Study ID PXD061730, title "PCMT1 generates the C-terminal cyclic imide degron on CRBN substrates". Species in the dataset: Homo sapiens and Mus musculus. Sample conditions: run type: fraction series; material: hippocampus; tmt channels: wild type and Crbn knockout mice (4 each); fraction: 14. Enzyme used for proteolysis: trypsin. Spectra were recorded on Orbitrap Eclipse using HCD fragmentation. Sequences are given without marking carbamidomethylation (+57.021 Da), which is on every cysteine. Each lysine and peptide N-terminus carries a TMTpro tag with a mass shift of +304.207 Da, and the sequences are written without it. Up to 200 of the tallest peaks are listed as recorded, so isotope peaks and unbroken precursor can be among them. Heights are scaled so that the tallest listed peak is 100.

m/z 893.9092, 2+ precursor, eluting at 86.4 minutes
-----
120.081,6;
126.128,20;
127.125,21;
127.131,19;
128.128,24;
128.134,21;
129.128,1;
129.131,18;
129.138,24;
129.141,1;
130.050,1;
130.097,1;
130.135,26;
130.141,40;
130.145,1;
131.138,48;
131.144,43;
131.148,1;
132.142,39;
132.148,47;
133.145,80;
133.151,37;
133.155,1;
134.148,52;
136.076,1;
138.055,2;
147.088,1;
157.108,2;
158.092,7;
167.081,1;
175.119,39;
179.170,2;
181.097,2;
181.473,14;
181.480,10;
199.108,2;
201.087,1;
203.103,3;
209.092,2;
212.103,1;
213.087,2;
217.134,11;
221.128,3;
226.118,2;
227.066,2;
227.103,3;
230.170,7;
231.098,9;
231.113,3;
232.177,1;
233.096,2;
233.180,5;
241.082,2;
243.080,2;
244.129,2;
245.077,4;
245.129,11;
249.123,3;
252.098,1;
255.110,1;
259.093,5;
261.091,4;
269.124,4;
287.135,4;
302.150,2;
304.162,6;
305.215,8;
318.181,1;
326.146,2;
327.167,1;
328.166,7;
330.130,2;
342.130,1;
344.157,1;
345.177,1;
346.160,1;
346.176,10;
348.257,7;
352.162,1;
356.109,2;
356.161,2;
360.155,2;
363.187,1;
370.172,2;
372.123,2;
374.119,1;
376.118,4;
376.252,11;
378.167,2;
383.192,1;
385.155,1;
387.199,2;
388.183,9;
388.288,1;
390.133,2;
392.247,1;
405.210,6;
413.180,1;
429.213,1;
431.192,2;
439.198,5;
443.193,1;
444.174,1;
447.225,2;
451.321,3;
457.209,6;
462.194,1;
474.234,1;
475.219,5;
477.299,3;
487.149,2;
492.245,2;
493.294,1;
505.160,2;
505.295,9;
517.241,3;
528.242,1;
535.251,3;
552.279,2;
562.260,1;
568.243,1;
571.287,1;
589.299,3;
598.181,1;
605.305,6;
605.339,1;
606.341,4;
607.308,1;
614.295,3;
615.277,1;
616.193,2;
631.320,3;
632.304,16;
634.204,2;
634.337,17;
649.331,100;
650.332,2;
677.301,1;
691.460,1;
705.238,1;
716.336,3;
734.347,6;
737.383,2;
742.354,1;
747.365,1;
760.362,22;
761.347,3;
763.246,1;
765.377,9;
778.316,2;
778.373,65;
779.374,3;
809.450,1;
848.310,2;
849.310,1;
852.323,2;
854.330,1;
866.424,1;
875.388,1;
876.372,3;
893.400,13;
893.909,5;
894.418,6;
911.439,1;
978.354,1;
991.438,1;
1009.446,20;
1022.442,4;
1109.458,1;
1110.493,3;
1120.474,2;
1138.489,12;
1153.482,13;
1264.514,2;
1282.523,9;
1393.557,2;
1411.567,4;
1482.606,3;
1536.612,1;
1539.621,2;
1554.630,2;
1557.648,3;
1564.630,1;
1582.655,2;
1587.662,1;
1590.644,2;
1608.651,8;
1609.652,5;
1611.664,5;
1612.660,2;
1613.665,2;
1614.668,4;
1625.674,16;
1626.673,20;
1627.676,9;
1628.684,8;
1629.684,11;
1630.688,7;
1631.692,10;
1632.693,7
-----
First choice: AEEMEDEPFTER
Conf.: 99%
Alternative assignments: none
Mods: only the fixed ones; Elemental formula: C69[13C]7H116N16[15N]2O29S; Theoretical neutral mass: 1785.8052 Da; Protein match: Thyroid hormone receptor-associated protein 3 (Thrap3, Q569Z6); Location: 482-493; Precursor neutral mass: 1785.804 Da
Peak labels:
y1+ 175.119
y2+ 304.162
y3+ 405.210
y4+ 552.279
y5+ 649.331
y6+ 778.373
y8+ 1022.442
y9+ 1153.482
y10+ 1282.523
y11+ 1411.567
b1+ 376.252
b2+ 505.295
b3+ 634.337
b4+ 765.377
b6+ 1009.446
b7+ 1138.489
y1-H2O+ 157.108
y1-NH3+ 158.092
y2-NH3+ 287.135
y3-H2O+ 387.199
y3-NH3+ 388.183
y4-NH3+ 535.251
y5-H2O+ 631.320
y5-NH3+ 632.304
y6-H2O+ 760.362
y6-NH3+ 761.347
y7-H2O+ 875.388
y7-NH3+ 876.372
y9-H2O++ 568.243
y10-H2O+ 1264.514
y11-H2O+ 1393.557
b4-H2O+ 747.365
b6-H2O+ 991.438
b7-H2O+ 1120.474
a1+ 348.257
a2+ 477.299
a3+ 606.341
a4+ 737.383
a7+ 1110.493
prec++ 893.909
internal-EP-CO 199.108
internal-TE-CO 203.103
internal-EP-H2O 209.092
internal-TE-H2O 213.087
internal-PF-CO 217.134
internal-FT-CO 221.128
internal-ED-H2O 227.066
internal-EP 227.103
internal-TE 231.098
internal-FT-H2O 231.113
internal-EM-CO 233.096
internal-EE-H2O 241.082
internal-EM-H2O 243.080
internal-ED 245.077
internal-PF 245.129
internal-FT 249.123
internal-EE 259.093
internal-EM 261.091
internal-PFT-H2O 328.166
internal-DEP 342.130
internal-PFT 346.176
internal-EDE-H2O 356.109
internal-FTE-H2O 360.155
internal-EEM-H2O 372.123
internal-EDE 374.119
internal-MED 376.118
internal-FTE 378.167
internal-EEM 390.133
internal-EPFT 475.219
internal-EMED 505.160
Imm-F 120.081
whole tag 305.215
reporter 126.128
reporter 127.125
reporter 127.131
reporter 128.128
reporter 128.134
reporter 129.128
reporter 129.131
reporter 129.138
reporter 129.141
reporter 130.135
reporter 130.141
reporter 130.145
reporter 131.138
reporter 131.144
reporter 131.148
reporter 132.142
reporter 132.148
reporter 133.145
reporter 133.151
reporter 133.155
reporter 134.148
y5+ M+1 650.332
y6+ M+1 779.374
prec++ M+1 894.418